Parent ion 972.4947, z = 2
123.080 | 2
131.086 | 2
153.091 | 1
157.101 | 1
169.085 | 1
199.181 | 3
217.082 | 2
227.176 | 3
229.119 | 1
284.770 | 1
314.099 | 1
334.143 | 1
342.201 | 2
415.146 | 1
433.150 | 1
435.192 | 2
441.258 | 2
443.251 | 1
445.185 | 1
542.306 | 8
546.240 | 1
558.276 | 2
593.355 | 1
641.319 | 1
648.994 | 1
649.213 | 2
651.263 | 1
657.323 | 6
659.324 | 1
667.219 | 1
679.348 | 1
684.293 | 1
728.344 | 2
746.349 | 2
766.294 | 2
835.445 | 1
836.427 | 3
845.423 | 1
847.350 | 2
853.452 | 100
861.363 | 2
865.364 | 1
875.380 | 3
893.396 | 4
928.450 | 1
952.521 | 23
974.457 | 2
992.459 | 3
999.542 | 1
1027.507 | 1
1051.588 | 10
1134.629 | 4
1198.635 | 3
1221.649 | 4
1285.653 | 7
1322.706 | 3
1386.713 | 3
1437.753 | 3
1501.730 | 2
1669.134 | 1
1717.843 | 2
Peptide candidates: {"LLDTDTSM(+15.99)VVPVDTH(+15.99)IR": "fair, 70%"}
Assignments: y3 441.258, y4 542.306, y5 657.323, y7 853.452, y8 952.521, y9 1051.588, y10 1198.635, y11 1285.653, y12 1386.713, y13 1501.730, b2 227.176, b3 342.201, b4 443.251, b5 558.276, b6 659.324, b7 746.349, b8 893.396, b9 992.459, y7-H2O 835.445, y7-NH3 836.427, y10-CH4SO 1134.629, y12-CH4SO 1322.706, b6-H2O 641.319, b7-H2O 728.344, b8-H2O 875.380, b9-H2O 974.457, a2 199.181, internal DT 217.082, internal LD 229.119, internal SM(+15.99)V 334.143, internal TSM(+15.99)V 435.192

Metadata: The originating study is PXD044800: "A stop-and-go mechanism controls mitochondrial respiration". The sample derives from Saccharomyces cerevisiae. Conditions of this sample: material: mitochondria. The enzyme used for digestion was trypsin. Instrument of acquisition: Orbitrap Exploris 480.